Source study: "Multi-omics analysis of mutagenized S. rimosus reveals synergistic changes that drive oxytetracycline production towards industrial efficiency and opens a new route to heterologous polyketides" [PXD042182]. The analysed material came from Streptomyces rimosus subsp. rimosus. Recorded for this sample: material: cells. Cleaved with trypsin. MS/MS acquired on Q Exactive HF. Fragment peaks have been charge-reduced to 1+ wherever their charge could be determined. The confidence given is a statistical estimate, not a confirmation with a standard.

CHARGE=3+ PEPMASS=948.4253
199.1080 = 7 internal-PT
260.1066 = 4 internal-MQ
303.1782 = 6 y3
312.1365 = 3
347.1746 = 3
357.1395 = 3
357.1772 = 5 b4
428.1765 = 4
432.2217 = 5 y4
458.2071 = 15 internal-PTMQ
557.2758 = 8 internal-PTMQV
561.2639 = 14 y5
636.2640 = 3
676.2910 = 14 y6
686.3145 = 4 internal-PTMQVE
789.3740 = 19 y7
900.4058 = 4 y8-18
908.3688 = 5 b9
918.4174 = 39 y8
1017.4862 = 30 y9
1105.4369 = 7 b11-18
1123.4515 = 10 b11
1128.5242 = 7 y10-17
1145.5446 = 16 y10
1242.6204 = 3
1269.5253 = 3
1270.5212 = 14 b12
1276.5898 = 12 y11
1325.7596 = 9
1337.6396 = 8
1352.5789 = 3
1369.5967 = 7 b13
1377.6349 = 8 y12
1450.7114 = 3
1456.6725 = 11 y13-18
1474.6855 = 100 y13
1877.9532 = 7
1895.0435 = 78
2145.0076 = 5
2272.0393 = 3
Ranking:
  AGIDYDSADTNFVPTMQVELDEEGAR (99%)
PTMs: none | Formula: C120H183N31O47S | Theoretical neutral mass: 2842.2603 Da | Precursor mass error: -2.2 ppm | Bond coverage: 15 of 25 | Protein match: Probable transcriptional regulatory protein SRIMR7_34210 (SRIMR7_34210, A0ABY3ZBQ4) | Protein positions: 191-216 | Residues whose order the peaks leave open: A1-D4, Y5-D9, T10-N11, G24-R26